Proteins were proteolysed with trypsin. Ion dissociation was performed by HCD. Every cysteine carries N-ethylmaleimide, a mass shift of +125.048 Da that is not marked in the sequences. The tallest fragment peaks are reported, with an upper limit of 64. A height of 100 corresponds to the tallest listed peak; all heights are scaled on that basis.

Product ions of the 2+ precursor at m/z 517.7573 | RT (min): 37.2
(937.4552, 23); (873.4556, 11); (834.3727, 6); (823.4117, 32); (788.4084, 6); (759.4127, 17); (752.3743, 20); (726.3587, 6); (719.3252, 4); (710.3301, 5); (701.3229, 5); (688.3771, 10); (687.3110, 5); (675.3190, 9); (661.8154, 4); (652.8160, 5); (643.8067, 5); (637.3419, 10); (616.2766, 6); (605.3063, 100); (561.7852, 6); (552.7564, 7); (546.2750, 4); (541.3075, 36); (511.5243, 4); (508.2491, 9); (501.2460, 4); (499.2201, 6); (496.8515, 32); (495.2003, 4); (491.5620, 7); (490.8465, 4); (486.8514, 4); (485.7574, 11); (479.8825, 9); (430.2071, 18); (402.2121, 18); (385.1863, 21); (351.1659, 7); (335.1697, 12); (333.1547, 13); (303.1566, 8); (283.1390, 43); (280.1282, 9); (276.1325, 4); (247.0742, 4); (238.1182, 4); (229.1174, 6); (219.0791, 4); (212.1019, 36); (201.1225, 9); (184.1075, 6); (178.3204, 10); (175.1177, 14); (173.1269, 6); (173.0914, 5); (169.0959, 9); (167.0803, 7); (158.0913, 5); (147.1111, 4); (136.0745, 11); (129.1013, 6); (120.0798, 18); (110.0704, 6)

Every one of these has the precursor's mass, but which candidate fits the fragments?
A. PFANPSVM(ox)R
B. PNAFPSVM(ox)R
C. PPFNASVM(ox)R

B = PNAFPSVM(ox)R. The matched b and y ions number 6 for A, 10 for B and 3 for C.

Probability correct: 98%
Assignments:
- 120.0798: imm. F
- 158.0913: y1-NH3
- 175.1177: y1
- 184.1075: a2
- 212.1019: b2
- 283.1390: b3
- 303.1566: y5²⁺
- 333.1547: NAF internal
- 402.2121: a4
- 430.2071: b4
- 485.7574: p-CH4SO²⁺
- 508.2491: y4
- 541.3075: y5-CH4SO
- 605.3063: y5
- 688.3771: y6-CH4SO
- 752.3743: y6
- 759.4127: y7-CH4SO
- 823.4117: y7
- 873.4556: y8-CH4SO
- 937.4552: y8